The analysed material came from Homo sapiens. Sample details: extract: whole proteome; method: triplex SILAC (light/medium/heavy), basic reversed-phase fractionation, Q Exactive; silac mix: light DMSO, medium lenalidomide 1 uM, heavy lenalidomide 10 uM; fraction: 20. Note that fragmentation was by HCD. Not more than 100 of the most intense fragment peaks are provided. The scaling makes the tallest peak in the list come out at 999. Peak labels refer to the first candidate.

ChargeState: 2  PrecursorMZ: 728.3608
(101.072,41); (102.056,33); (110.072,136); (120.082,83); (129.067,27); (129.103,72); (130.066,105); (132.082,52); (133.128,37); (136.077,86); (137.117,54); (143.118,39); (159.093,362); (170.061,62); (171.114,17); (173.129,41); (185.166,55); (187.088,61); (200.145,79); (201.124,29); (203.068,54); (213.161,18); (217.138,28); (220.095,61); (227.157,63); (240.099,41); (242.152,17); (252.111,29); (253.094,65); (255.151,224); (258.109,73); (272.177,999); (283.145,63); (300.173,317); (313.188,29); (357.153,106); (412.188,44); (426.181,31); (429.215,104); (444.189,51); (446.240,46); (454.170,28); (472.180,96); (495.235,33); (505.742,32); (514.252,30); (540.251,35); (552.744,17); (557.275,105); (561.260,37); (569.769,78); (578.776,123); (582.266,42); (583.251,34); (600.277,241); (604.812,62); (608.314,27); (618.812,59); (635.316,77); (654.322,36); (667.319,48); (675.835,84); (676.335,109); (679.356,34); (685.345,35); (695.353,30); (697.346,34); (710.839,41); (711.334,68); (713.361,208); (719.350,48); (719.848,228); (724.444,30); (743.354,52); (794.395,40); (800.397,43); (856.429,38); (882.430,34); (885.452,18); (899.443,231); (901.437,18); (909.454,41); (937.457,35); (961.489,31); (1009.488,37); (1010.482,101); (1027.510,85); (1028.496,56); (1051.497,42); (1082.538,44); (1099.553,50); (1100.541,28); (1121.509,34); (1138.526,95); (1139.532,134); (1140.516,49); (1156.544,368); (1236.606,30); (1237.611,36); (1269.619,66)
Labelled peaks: {"101.072": "immonium Q", "102.056": "immonium E", "110.072": "immonium H", "159.093": "immonium W", "203.068": "y(2)-NH3+", "220.095": "y(2)+", "240.099": "internal EQ-H2O", "252.111": "internal HN", "253.094": "internal DH", "258.109": "internal EQ", "272.177": "a(2)+", "300.173": "b(2)+", "357.153": "y(3)+", "426.181": "internal EQW-H2O", "429.215": "b(3)+", "444.189": "internal EQW", "454.170": "y(4)-H2O+", "472.180": "y(4)+", "495.235": "internal KDHN", "505.742": "y(8)-NH3++", "514.252": "y(8)++", "540.251": "b(4)-NH3+", "557.275": "b(4)+", "569.769": "y(9)-H2O++", "578.776": "y(9)++", "582.266": "y(5)-H2O+", "583.251": "y(5)-NH3+", "600.277": "y(5)+", "618.812": "b(9)++", "635.316": "y(10)++", "667.319": "b(10)-NH3++", "675.835": "b(10)++", "676.335": "b(10)++ 13C", "695.353": "y(6)-H2O+", "713.361": "y(6)+", "719.350": "prec-H2O++", "719.848": "prec-NH3++", "743.354": "b(5)+", "856.429": "b(6)+", "899.443": "y(7)+", "1009.488": "y(8)-H2O+", "1010.482": "y(8)-NH3+", "1027.510": "y(8)+", "1082.538": "b(8)-NH3+", "1099.553": "b(8)+", "1138.526": "y(9)-H2O+", "1139.532": "y(9)-NH3+", "1156.544": "y(9)+", "1236.606": "b(9)+", "1237.611": "b(9)+ 13C", "1269.619": "y(10)+"}
Call: WIEQWIKDHNS
Estimated confidence: 99%
Close rivals: nothing close
PTMs: none
Calculated mass: 1454.6943 Da
Cleavages seen: 10 of 10
Protein match: Adenylate kinase isoenzyme 6 (AK6, Q9Y3D8)
Species: Homo sapiens
Neutral mass: 1454.707 Da
Stretches of unproven order: none